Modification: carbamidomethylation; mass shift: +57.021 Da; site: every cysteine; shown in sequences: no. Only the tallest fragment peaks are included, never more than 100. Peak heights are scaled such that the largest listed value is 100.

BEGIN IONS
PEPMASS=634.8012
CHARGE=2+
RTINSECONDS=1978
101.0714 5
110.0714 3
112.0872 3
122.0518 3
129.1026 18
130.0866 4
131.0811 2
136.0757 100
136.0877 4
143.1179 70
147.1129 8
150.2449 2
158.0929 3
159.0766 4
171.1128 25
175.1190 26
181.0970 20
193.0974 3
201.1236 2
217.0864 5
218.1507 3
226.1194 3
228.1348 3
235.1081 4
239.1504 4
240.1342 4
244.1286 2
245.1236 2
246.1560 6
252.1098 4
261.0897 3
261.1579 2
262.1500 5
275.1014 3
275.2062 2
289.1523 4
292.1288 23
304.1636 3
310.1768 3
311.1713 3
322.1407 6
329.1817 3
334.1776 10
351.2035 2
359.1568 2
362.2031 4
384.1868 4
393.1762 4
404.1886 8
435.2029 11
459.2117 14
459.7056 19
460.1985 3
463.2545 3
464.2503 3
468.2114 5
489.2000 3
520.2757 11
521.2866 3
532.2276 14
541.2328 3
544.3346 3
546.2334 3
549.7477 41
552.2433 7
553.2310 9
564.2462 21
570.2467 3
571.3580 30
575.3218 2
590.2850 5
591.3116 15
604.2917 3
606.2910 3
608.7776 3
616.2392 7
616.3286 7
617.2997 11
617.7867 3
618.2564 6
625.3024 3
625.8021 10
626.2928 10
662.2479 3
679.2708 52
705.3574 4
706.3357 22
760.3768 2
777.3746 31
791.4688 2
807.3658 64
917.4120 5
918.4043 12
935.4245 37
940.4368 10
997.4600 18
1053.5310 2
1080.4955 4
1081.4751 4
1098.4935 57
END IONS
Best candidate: GIYQKDEMER
Confidence in the match: 99%
PTMs: none
Molecular formula: C53H85N15O19S
Calculated mass: 1267.5867 Da
Matched intensity: 62%
Backbone bonds with an ion: 9 of 9
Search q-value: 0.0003
Taxon: Segatella baroniae
Order not shown by the fragments: none
Ion assignments:
m/z 136.0757: immonium Y
m/z 143.1179: a2
m/z 807.3658: y6
m/z 1098.4935: y8
m/z 679.2708: y5
m/z 549.7477: y8 2+
m/z 935.4245: y7
m/z 175.1190: y1
m/z 171.1128: b2
m/z 292.1288: internal YQ
m/z 564.2462: y4
m/z 459.7056: y7-NH3 2+
m/z 459.2117: y7-H2O 2+
m/z 918.4043: y7-NH3
m/z 435.2029: y3
m/z 625.8021: prec-H2O 2+
m/z 334.1776: b3
m/z 626.2928: prec-NH3 2+
m/z 404.1886: y6 2+
m/z 101.0714: immonium Q
m/z 917.4120: y7-H2O
m/z 468.2114: y7 2+
m/z 1081.4751: y8-NH3
m/z 705.3574: b6
m/z 662.2479: y5-NH3
m/z 304.1636: y2
m/z 606.2910: y9 2+
m/z 541.2328: y8-NH3 2+
m/z 112.0872: immonium R-NH3
m/z 546.2334: y4-H2O
m/z 158.0929: y1-NH3
m/z 261.0897: internal EM
m/z 244.1286: internal KD

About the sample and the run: The biological source of the sample is Segatella baroniae B14. The sample: strain: B14; material: cells; medium: M2-B. Enzymatic digestion was performed using trypsin. The instrument was Q Exactive HF, and the fragmentation method was HCD.